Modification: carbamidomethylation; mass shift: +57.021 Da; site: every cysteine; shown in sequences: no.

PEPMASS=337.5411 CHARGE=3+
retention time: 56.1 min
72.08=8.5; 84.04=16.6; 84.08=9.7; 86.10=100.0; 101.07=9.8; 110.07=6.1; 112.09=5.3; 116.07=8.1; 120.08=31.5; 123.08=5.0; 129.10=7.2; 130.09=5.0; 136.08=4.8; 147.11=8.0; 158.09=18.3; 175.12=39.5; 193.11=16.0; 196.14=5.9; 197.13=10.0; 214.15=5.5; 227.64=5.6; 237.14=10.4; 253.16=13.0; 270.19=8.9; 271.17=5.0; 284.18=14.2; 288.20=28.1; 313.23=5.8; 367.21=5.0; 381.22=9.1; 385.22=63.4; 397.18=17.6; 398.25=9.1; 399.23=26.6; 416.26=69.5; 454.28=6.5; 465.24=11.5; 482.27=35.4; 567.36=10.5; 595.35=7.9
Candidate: LRDPLQLR (99%)
Modifications: none
Chemical formula: C44H79N15O12
Calculated mass: 1009.6033 Da
Precursor mass error: -1.8 ppm
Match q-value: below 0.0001
From protein: Calcium uniporter protein (MEDL_48764, A0A8S3TRA9)
Protein positions: 208-215
Taxon: Mytilus edulis
Precursor neutral mass: 1009.601 Da
Order not shown by the fragments: L1-R2
Assignments: 84.04 immonium Q-17, 86.10 immonium L/I, 101.07 immonium Q, 112.09 immonium R-17, 158.09 y1-17, 175.12 y1, 193.11 b3(2+), 253.16 b2-17, 270.19 b2, 271.17 y2-17, 288.20 y2, 367.21 b3-18, 385.22 b3, 398.25 y3-18, 399.23 y3-17, 416.26 y3, 454.28 a4, 465.24 b4-17, 482.27 b4, 567.36 a5, 595.35 b5

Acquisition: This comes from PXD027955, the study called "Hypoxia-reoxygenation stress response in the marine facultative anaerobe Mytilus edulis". The analysed material came from Mytilus edulis. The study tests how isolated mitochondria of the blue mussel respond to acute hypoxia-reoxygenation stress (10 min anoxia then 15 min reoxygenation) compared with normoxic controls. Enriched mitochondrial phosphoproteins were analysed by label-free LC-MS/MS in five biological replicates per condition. Proteins were proteolysed with trypsin. The mass spectrometer was Q Exactive.